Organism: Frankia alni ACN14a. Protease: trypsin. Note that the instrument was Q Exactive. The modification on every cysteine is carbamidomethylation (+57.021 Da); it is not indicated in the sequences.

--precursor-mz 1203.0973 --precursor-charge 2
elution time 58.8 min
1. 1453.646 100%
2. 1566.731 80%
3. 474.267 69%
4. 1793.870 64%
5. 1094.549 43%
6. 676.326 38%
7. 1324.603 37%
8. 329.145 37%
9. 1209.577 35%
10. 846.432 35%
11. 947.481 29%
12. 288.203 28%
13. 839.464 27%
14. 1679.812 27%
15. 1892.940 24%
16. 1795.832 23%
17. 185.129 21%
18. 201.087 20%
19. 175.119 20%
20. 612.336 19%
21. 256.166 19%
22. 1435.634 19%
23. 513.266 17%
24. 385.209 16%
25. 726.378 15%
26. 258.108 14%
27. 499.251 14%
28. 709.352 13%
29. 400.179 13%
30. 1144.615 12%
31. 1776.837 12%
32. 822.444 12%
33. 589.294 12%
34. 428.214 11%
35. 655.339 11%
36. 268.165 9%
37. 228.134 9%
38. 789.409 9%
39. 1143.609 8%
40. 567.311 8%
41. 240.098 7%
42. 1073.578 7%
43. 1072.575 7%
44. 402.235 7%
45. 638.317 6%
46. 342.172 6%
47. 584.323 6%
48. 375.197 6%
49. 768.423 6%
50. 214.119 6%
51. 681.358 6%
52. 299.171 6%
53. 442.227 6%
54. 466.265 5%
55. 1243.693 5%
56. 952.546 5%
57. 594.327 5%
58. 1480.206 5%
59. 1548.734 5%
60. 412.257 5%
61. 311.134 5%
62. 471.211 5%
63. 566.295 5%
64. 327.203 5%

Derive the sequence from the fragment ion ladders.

The neutral mass of the precursor (m/z 1203.0973, 2+) is 2404.180 Da.

y fragments, read from the C-terminus, starting with one water and one proton (19.018):
y1 175.119: +156.101 = R
y2 288.203: +113.084 = L/I
y 474.267: +186.064 = perhaps W, or A + D, or E + G (order unknown)
y 589.294: +115.027 = D
y 676.326: +87.032 = S
y 789.409: +113.083 = L/I
y 846.432: +57.023 = G
y 947.481: +101.049 = T
y 1094.549: +147.068 = F
y 1209.577: +115.028 = D
y 1324.603: +115.026 = D
y 1453.646: +129.043 = E
y 1566.731: +113.085 = L/I
y 1679.812: +113.081 = L/I
y 1793.870: +114.058 = N
y 1892.940: +99.070 = V
Remainder from the last y ion to MH+: 512.25 = an unread stretch

b ions read from the N-terminal end; the starting point is a proton (1.007):
b2 185.129: +184.122 = perhaps A + L/I (order unknown)
b3 256.166: +71.037 = A
b4 385.209: +129.043 = E
b5 513.266: +128.057 = Q
b6 612.336: +99.070 = V
b7 726.378: +114.042 = N
b8 839.464: +113.086 = L/I
b9 952.546: +113.082 = L/I

Reading, N- to C-terminus: {184.122}AEQVNLLEDDFTGLSD{186.064}LR (unresolved stretches are given as masses). Mass does not tell L from I, so L stands for either.

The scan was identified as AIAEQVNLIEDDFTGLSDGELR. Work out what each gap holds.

- AI: calculated 184.121, observed 184.122
- GE: calculated 186.064, observed 186.064
Whole peptide: calculated 2404.176 Da, measured 2404.180.

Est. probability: 0.99
Marked peaks: y(1) 175.119; y(2) 288.203; y(4) 474.267; y(5) 589.294; y(6) 676.326; y(7) 789.409; y(8) 846.432; y(9) 947.481; y(10) 1094.549; y(11) 1209.577; y(12) 1324.603; y(13) 1453.646; y(14) 1566.731; y(15) 1679.812; y(16) 1793.870; y(17) 1892.940; b(2) 185.129; b(3) 256.166; b(4) 385.209; b(5) 513.266; b(6) 612.336; b(7) 726.378; b(8) 839.464; b(9) 952.546; y(13)-H2O 1435.634; y(16)-NH3 1776.837; b(6)-H2O 594.327; b(7)-NH3 709.352; b(8)-NH3 822.444; AE internal 201.087; VN internal 214.119; QV internal 228.134; EQ-H2O internal 240.098; EQ internal 258.108; AEQ-H2O internal 311.134; VNL internal 327.203; AEQ internal 329.145; AEQV internal 428.214; IAEQ internal 442.227